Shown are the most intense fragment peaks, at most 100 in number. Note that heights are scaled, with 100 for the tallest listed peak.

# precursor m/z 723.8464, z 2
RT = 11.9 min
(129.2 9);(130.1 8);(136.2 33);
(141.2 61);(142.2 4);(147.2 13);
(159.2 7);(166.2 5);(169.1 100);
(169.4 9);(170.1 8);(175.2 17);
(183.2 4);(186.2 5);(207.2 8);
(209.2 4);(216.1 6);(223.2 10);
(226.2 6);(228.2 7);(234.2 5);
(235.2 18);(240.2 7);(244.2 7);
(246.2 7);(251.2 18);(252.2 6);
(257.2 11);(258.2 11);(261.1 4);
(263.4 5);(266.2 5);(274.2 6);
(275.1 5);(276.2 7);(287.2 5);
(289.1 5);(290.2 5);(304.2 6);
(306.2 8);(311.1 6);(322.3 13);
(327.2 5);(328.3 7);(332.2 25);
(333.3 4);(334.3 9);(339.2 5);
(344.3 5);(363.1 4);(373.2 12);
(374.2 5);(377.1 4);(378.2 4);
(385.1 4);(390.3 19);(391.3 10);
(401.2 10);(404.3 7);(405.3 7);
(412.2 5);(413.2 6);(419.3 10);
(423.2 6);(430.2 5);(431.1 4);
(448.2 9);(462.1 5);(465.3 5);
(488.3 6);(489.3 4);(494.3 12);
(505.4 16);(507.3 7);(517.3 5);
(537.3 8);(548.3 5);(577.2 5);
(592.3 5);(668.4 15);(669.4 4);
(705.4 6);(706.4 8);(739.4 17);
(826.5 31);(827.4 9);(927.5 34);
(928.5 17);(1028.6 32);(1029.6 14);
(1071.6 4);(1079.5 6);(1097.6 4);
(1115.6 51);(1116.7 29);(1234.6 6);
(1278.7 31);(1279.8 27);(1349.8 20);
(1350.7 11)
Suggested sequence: PAYSTTSAYTGTAR
Assignment confidence: 0.99
Error: -0.3 ppm
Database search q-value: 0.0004
From protein: Zinc finger RNA-binding protein isoform X1 (552046, A0A7M7GMW9)
Taxon: Apis mellifera
Precursor neutral mass: 1445.678 Da
Order taken from the database: G11-T12
Marked peaks:
* 136.2 = immonium Y
* 141.2 = a2
* 169.1 = b2
* 175.2 = y1
* 228.2 = y2-18
* 246.2 = y2
* 304.2 = a3
* 332.2 = b3
* 401.2 = b4-18
* 404.3 = y4
* 419.3 = b4
* 488.3 = y5-17
* 505.4 = y5
* 668.4 = y6
* 669.4 = y6 13C
* 739.4 = y7
* 826.5 = y8
* 827.4 = y8 13C
* 927.5 = y9
* 928.5 = y9 13C
* 1028.6 = y10
* 1029.6 = y10 13C
* 1097.6 = y11-18
* 1115.6 = y11
* 1116.7 = y11 13C
* 1278.7 = y12
* 1279.8 = y12 13C
* 1349.8 = y13
* 1350.7 = y13 13C

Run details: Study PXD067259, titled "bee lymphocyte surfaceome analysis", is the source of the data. Taxonomy: Apis mellifera. Recorded for this sample: material: hemocytes; extract: cell-surface tryptic shaving peptides. Proteins were proteolysed with trypsin. These are HCD spectra acquired on Orbitrap Exploris 240. Fragment masses are of low resolution, good to about 0.5 m/z.